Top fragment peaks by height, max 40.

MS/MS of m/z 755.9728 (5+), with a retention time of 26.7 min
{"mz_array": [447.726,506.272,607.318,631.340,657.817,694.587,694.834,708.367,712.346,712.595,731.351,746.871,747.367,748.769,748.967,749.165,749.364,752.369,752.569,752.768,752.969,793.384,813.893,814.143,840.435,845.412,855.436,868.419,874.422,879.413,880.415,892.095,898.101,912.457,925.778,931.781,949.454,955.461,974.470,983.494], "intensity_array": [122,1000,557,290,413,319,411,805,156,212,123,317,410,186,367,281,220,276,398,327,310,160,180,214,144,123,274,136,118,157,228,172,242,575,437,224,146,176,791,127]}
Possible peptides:
  KNSSEQSASGPATGGHHQPLHQSPLSATAGFTTPSFR [0.90]
Modifications: none
Elemental formula: C161H247N51O55
Mass error: +4.7 ppm
Share of listed intensity explained: 53%
Bond coverage: 9 of 36
Protein match: Prospero homeobox protein 1 (Prox1, P48437)
Location: 445-481
Taxon: Mus musculus
Precursor neutral mass: 3774.828 Da
Residues the ladder does not order: K1-L25, P34-R37
Peak assignments: y8-H2O(2+) 447.726, y4 506.272, y5 607.318, y6 708.367, p-H2O(5+) 752.369, p-NH3(5+) 752.569, p-NH3(5+) isotope 752.768, p-NH3(5+) 2nd isotope 752.969, b25(3+) 845.412, y7 855.436, b26(3+) 874.422, b27(3+) 898.101, y8 912.457, b28(3+) 931.781, b29(3+) 955.461, b30(3+) 974.470, y9 983.494

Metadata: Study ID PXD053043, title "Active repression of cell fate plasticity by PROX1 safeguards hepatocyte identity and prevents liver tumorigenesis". The biological source of the sample is Mus musculus. Experimental condition: strain: C57BL/6N; extract: nuclear lysate immunoprecipitation. The digestion used trypsin. Mass spectrometer Orbitrap Exploris 480, fragmentation HCD.